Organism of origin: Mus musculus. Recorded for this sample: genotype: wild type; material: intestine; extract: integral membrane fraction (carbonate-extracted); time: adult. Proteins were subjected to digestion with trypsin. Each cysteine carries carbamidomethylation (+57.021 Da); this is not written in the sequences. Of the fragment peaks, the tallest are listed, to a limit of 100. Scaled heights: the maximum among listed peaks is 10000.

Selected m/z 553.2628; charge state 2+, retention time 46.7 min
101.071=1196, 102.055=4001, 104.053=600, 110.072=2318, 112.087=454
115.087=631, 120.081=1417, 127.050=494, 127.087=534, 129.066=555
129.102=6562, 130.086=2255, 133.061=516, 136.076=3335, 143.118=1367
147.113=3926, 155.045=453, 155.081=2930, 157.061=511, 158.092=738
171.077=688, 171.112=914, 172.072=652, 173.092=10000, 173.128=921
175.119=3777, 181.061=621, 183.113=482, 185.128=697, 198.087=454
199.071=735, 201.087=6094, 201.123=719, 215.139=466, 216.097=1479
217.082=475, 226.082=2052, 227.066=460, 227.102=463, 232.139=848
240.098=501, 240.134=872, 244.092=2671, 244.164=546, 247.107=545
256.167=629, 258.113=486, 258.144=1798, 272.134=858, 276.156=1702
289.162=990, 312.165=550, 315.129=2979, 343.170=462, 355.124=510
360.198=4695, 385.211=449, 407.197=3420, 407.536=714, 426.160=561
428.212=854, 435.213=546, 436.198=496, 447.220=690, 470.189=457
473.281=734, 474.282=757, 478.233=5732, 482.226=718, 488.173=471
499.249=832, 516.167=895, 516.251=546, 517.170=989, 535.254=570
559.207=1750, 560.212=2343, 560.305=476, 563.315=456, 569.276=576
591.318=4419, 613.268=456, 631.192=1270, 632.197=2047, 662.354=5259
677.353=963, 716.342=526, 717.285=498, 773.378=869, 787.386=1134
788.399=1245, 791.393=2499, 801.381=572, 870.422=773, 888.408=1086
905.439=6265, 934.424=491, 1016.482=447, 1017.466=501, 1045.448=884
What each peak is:
mz,ion
147.11,y1
276.16,y2
407.20,y3
478.23,y4
591.32,y5
662.35,y6
791.39,y7
905.44,y8
201.09,b2
315.13,b3
129.10,y1-H2O
130.09,y1-NH3
258.14,y2-H2O
888.41,y8-NH3
426.16,b4-H2O
173.09,a2
256.17,ALA internal
385.21,EALA internal
428.21,NEAL internal
102.06,immonium E
104.05,immonium M
Match: AENEALAMQ(deam)K
Assignment confidence: very high
Also possible: none in contention
Modifications: deamidation on Q9 | Formula: C45H76N12O18S | Theoretical neutral mass: 1104.5121 Da | Bond coverage: 8 of 9 | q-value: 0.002 | Organism: Mus musculus | Measured neutral mass: 1104.511 Da | Stretches of unproven order: A1-E2